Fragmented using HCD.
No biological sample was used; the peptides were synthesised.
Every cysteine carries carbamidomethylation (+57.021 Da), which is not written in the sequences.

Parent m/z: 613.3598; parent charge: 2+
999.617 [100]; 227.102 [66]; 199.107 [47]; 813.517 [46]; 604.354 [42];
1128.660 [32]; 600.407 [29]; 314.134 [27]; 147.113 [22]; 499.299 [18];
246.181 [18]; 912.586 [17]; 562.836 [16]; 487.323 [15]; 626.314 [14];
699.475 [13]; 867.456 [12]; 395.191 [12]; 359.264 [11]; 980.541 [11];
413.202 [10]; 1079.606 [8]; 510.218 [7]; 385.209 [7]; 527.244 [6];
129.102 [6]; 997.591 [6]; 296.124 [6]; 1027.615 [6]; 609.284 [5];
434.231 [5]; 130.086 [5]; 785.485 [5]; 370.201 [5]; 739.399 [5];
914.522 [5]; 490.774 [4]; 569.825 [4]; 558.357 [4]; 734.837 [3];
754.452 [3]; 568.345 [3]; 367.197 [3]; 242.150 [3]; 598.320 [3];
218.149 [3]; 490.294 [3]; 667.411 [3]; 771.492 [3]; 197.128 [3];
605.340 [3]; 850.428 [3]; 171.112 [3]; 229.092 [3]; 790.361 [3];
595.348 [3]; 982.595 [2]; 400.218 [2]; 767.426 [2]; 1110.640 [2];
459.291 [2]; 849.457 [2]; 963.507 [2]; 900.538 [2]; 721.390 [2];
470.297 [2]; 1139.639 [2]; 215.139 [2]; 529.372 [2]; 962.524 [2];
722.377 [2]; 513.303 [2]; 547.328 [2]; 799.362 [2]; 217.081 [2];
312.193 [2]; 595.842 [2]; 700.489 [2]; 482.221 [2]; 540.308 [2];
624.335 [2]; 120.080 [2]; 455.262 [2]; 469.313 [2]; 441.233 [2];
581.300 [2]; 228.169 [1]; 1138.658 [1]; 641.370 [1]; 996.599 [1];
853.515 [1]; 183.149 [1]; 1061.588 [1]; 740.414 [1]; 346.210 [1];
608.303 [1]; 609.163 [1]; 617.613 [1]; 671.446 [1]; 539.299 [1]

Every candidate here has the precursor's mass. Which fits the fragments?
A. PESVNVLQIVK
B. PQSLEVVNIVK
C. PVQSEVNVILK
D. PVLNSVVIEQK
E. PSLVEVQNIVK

Candidate A.

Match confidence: 99%
What each peak is: 129.102 (y(1)-H2O), 130.086 (y(1)-NH3), 147.113 (y(1)), 199.107 (a(2)), 217.081 (int ES), 227.102 (b(2)), 228.169 (y(2)-H2O), 242.150 (int LQ), 246.181 (y(2)), 296.124 (b(3)-H2O), 314.134 (b(3)), 359.264 (y(3)), 385.209 (a(4)), 395.191 (b(4)-H2O), 400.218 (int SVNV), 413.202 (b(4)), 455.262 (int NVLQ), 469.313 (y(4)-H2O), 470.297 (y(4)-NH3), 487.323 (y(4)), 510.218 (b(5)-NH3), 527.244 (b(5)), 598.320 (a(6)), 600.407 (y(5)), 604.354 (precursor-H2O++), 608.303 (b(6)-H2O), 609.284 (b(6)-NH3), 626.314 (b(6)), 699.475 (y(6)), 721.390 (b(7)-H2O), 722.377 (b(7)-NH3), 739.399 (b(7)), 813.517 (y(7)), 850.428 (b(8)-NH3), 867.456 (b(8)), 912.586 (y(8)), 962.524 (b(9)-H2O), 963.507 (b(9)-NH3), 980.541 (b(9)), 982.595 (y(9)-NH3), 999.617 (y(9)), 1061.588 (b(10)-H2O), 1079.606 (b(10)), 1110.640 (y(10)-H2O), 1128.660 (y(10))